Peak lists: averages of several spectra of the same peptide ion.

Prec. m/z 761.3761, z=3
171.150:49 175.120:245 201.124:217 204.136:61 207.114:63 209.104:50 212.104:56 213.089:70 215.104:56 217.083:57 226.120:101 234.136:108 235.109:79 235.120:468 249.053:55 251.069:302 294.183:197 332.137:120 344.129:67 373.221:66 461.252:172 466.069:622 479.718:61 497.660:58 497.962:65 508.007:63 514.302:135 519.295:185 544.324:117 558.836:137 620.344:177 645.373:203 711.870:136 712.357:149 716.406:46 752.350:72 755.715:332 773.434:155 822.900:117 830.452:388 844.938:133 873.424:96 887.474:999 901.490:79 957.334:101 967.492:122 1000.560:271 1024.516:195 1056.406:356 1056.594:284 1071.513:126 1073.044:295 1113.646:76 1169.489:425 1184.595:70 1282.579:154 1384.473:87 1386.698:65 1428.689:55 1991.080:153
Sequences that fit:
  TRDS(ph)QSSDVIIIGGGATGAGIAR | less likely, 35%
  TRDSQS(ph)SDVIIIGGGATGAGIAR | less likely, 25%
  TRDSQSS(ph)DVIIIGGGATGAGIAR | less likely, 25%
  T(ph)RDSQSSDVIIIGGGATGAGIAR | less likely, 15%
The peaks do not settle the modification site.
Protein match: Anaerobic glycerol-3-phosphate dehydrogenase subunit A (glpA, P0A9C0)
Species: Escherichia coli
Marked peaks under the best match: 175.120 y1, 215.104 int DV, 479.718 b9-H3PO4 2+, 544.324 y6, 645.373 y7, 716.406 y8, 773.434 y9, 830.452 y10, 887.474 y11, 957.334 b8, 1000.560 y12, 1056.406 b9, 1071.513 b10-H3PO4, 1113.646 y13, 1169.489 b10, 1184.595 b11-H3PO4, 1282.579 b11

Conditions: Sample origin: Escherichia coli. The spectra were recorded with HCD fragmentation.